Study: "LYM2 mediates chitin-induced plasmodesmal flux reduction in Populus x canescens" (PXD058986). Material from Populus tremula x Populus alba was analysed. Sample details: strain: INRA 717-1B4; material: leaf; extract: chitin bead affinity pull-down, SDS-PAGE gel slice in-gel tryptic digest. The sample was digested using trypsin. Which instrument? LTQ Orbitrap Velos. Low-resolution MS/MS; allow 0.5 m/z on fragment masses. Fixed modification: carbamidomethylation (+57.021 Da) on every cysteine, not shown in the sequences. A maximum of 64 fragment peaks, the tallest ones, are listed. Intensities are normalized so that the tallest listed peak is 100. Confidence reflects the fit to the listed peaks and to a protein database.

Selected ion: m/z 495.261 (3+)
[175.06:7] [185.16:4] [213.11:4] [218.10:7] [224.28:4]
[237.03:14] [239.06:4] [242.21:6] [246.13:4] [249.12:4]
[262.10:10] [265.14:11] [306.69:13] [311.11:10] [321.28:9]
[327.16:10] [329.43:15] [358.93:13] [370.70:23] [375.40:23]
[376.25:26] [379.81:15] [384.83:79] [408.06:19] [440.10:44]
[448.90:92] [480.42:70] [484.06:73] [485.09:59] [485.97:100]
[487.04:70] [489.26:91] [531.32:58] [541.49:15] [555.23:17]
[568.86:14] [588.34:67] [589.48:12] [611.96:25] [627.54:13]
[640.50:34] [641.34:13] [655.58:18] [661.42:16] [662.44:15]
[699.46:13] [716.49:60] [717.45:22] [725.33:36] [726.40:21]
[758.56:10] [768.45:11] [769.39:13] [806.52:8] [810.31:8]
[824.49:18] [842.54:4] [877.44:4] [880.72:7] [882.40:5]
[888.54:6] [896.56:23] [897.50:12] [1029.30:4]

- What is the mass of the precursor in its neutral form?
  1482.761 Da [(m/z − 1.00728) × 3].

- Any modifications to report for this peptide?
  Yes - oxidation on M4.

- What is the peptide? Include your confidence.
  LHEM(ox)IQQVNLSR (confident)

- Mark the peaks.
  y1 at 175.06, y2 at 262.10, y6²⁺ at 358.93, y3 at 375.40, b6²⁺ at 384.83, b7²⁺ at 448.90, y4 at 489.26, b9²⁺ at 555.23, y5 at 588.34, y5 iso1 at 589.48, b10²⁺ at 611.96, b5 at 640.50, b5 iso1 at 641.34, b11²⁺ at 655.58, y6 at 716.49, y6 iso1 at 717.45, b6 at 768.45, b7 at 896.56, b7 iso1 at 897.50

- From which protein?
  Uncharacterized protein (POPTR_008G100600v4, A0ACC0SKU4, Populus trichocarpa), residues 3800 to 3811 (not unique: other genes encoding it, 2).